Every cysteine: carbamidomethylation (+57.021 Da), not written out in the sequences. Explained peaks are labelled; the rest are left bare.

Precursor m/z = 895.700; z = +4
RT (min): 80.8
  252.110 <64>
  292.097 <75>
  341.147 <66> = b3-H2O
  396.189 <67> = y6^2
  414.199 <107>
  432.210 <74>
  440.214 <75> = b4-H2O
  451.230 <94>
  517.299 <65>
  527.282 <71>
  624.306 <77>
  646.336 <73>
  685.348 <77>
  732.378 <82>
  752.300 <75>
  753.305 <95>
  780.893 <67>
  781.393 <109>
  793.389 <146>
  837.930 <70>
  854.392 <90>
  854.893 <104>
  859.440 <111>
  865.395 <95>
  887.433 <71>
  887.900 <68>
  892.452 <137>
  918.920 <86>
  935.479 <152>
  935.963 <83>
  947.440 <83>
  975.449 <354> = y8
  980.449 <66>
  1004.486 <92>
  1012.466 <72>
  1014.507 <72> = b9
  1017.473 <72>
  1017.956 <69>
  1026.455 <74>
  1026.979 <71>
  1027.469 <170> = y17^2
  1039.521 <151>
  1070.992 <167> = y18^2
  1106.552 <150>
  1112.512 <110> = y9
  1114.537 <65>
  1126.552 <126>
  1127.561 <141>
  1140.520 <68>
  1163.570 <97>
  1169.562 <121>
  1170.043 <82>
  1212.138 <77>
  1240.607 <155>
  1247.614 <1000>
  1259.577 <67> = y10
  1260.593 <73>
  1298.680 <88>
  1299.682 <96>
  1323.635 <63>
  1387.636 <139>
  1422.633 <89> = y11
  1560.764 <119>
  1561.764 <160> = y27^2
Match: ETQVLGKEELQALSGQFDAIYFHPSTFHCAR
Probability: 0.90
Also possible: none found
Modified residues: only the fixed ones | Elemental formula: C160H239N43O49S | Calculated mass: 3578.7253 Da | Bonds covered: 9 of 30 | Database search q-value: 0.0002 | Measured neutral mass: 3578.771 Da | Residues whose order the peaks leave open: E1-V4, L5-E9, L10-L13, G15-I20, P24-S25, T26-R31

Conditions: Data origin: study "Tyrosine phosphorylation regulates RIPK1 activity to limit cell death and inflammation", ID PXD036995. The biological source of the sample is Homo sapiens. The study asks how tyrosine phosphorylation of RIPK1 regulates TNF-induced cell death and inflammation. For the proteomics part, Flag-tagged human RIPK1 was overexpressed in HEK293T cells and immunoprecipitated to identify associated proteins, including candidate kinases, by LC-MS/MS of excised gel bands. The digestion used trypsin. Data were collected with HCD fragmentation on Orbitrap Fusion.